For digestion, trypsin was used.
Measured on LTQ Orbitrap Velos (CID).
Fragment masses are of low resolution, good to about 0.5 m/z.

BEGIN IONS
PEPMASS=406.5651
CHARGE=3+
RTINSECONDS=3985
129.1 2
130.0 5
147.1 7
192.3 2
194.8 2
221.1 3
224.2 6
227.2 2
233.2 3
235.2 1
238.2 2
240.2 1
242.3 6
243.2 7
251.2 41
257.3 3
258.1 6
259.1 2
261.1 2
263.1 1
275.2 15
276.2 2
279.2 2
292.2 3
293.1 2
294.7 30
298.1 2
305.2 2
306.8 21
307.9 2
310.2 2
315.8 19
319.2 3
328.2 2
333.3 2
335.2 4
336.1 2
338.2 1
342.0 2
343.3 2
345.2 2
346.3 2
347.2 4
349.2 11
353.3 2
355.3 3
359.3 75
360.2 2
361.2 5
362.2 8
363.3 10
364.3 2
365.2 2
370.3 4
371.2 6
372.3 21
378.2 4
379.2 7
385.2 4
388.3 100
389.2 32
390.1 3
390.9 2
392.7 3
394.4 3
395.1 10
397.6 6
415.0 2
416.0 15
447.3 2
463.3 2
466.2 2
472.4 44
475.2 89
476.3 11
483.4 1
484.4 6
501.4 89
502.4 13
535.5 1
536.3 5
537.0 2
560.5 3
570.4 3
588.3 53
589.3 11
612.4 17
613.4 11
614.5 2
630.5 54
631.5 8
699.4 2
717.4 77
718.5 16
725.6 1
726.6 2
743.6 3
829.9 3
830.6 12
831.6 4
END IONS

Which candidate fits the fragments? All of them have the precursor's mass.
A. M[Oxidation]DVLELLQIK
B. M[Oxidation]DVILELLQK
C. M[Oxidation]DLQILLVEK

M[Oxidation]DVILELLQK, labeled B.

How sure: high
Ions assigned:
388.3 → y3
475.2 → b4
501.4 → y4
717.4 → b6
359.3 → b6^2
630.5 → y5
588.3 → b5
472.4 → b8^2
251.2 → y4^2
389.2 → y3+i
294.7 → b5^2
306.8 → y5-H2O^2
372.3 → y6^2
315.8 → y5^2
612.4 → y5-H2O
718.5 → b6+i
275.2 → y2
416.0 → b7^2
502.4 → y4+i
830.6 → b7
589.3 → b5+i
476.3 → b4+i
363.3 → y6-H2O^2
631.5 → y5+i
362.2 → b3
147.1 → y1
484.4 → y4-NH3
258.1 → y2-NH3
831.6 → b7+i
370.3 → y3-H2O
743.6 → y6
699.4 → b6-H2O